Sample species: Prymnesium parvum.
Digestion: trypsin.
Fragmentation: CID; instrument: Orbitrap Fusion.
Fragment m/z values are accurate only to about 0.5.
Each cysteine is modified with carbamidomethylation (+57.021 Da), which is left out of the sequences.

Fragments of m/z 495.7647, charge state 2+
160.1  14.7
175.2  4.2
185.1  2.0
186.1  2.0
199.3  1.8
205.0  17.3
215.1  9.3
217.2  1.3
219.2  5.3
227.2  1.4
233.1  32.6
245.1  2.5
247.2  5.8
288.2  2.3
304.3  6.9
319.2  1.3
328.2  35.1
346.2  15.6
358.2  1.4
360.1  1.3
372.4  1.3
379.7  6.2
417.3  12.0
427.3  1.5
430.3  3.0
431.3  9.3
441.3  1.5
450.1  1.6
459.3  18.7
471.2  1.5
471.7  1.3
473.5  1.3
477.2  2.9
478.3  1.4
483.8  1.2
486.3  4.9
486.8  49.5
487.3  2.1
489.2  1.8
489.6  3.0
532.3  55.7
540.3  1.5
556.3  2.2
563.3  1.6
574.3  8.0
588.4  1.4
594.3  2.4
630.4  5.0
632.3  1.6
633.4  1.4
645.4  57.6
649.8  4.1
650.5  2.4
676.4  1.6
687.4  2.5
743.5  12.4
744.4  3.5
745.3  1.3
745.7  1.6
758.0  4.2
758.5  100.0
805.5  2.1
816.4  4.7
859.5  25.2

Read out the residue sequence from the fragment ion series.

Since the precursor at m/z 495.7647 has charge 2+, its neutral mass is 989.515 Da.

Beginning at water plus a proton (19.018), read the y ions from the C-terminus:
y1 175.2: +156.2 = R
y2 304.3: +129.1 = E
y3 417.3: +113.0 = L/I
y4 532.3: +115.0 = D
y5 645.4: +113.1 = L/I
y6 758.5: +113.1 = L/I
y7 859.5: +101.0 = T
What is left from the last y ion to MH+: 131.0 = M

The b ions, taken from the N-terminus, build up from a proton (1.007):
b2 233.1: +232.1 = a gap that may be M + T (this step gives no order)
b3 346.2: +113.1 = L/I
b4 459.3: +113.1 = L/I
b5 574.3: +115.0 = D
b6 687.4: +113.1 = L/I
b7 816.4: +129.0 = E
Final b -> MH+ less water: 156.1 = R

Spectrum assigned to MTLLDIER (calc. 989.522 Da). These steps cannot tell L from I.

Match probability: 0.99
Annotation: 175.2 y1 +R, 304.3 y2 +E, 417.3 y3 +I, 532.3 y4 +D, 645.4 y5 +L, 758.5 y6 +L, 379.7 y6²⁺, 859.5 y7 +T, 430.3 y7²⁺, 233.1 b2 +MT, 346.2 b3 +L, 459.3 b4 +L, 574.3 b5 +D, 687.4 b6 +I, 816.4 b7 +E, 215.1 b2-H2O, 328.2 b3-H2O, 556.3 b5-H2O, 205.0 a2, 431.3 a4, 486.8 precursor-H2O²⁺